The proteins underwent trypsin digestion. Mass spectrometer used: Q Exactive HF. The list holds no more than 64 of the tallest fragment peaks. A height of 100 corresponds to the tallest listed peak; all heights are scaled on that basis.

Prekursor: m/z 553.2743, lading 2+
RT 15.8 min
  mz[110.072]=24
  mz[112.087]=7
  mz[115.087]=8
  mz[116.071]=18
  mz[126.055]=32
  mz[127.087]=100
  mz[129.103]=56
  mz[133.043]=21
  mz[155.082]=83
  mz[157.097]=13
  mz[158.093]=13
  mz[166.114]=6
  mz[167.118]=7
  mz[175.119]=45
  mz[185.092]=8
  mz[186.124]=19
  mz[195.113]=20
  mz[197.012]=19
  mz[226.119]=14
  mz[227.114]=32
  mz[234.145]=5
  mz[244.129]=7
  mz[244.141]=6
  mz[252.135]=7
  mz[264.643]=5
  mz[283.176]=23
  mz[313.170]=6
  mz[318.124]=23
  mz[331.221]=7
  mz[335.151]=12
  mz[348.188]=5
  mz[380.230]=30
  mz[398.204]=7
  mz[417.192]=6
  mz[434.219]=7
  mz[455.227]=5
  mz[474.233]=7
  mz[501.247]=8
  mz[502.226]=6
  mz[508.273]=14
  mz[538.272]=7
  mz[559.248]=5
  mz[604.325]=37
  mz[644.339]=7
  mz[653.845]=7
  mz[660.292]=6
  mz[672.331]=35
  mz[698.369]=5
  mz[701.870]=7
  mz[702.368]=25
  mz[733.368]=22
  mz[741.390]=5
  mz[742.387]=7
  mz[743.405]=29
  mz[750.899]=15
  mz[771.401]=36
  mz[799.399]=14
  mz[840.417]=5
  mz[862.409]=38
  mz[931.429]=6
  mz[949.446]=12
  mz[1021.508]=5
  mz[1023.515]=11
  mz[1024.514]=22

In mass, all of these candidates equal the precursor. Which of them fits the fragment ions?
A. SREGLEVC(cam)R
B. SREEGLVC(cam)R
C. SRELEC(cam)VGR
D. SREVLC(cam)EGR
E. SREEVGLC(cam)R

Chosen: B (SREEGLVC(cam)R). b and y ions that find a matching peak: 9 for A, 12 for B, 5 for C, 5 for D and 9 for E.

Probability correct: 99%
Ion assignments:
* 112.087 = imm(R-NH3)
* 133.043 = imm(C(cam))
* 158.093 = y1-NH3
* 175.119 = y1
* 227.114 = b2-NH3
* 244.141 = b2
* 318.124 = y2-NH3
* 335.151 = y2
* 417.192 = y3-NH3
* 434.219 = y3
* 474.233 = a4
* 501.247 = y8-NH3^2
* 502.226 = b4
* 559.248 = b5
* 604.325 = y5
* 644.339 = a6
* 672.331 = b6
* 733.368 = y6
* 743.405 = a7
* 771.401 = b7
* 862.409 = y7
* 931.429 = b8